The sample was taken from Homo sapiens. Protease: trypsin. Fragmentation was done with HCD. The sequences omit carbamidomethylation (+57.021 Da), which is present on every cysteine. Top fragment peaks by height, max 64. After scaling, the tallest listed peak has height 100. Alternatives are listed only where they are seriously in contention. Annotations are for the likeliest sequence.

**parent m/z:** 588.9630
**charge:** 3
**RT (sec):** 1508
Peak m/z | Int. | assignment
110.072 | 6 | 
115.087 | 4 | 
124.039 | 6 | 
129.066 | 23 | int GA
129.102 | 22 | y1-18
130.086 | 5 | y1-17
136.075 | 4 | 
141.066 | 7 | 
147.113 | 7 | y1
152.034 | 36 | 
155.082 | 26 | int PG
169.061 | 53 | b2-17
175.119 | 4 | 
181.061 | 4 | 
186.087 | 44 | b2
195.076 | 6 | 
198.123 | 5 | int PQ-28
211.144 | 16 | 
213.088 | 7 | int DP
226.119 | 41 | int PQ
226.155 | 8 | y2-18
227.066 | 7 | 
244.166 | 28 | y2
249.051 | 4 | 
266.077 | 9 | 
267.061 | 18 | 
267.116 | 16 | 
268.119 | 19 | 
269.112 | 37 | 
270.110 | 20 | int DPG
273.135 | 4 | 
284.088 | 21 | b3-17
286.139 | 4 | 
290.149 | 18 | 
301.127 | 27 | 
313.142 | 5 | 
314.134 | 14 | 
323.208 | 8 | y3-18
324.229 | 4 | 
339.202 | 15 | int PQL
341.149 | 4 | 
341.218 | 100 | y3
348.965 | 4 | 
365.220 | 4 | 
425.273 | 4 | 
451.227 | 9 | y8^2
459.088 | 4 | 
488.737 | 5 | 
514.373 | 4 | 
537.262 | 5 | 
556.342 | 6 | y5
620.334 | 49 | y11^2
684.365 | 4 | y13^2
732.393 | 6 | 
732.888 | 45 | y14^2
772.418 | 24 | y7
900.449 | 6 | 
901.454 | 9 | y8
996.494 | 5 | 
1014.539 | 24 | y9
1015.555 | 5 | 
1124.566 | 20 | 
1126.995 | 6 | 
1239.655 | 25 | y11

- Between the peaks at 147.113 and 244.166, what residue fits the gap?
  The spacing of 97.053 matches proline (P), whose residue mass is 97.053.

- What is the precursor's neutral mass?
  1763.867 Da, obtained as 3 × (m/z − 1.00728).

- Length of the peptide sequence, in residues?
  Its length is 17 residues.

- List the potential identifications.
  1) GQDPGAPQLQ(deam)SESKPPK (prob. 0.99)

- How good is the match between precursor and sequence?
  Referenced to the computed m/z of 588.9636, the error is -1.0 ppm.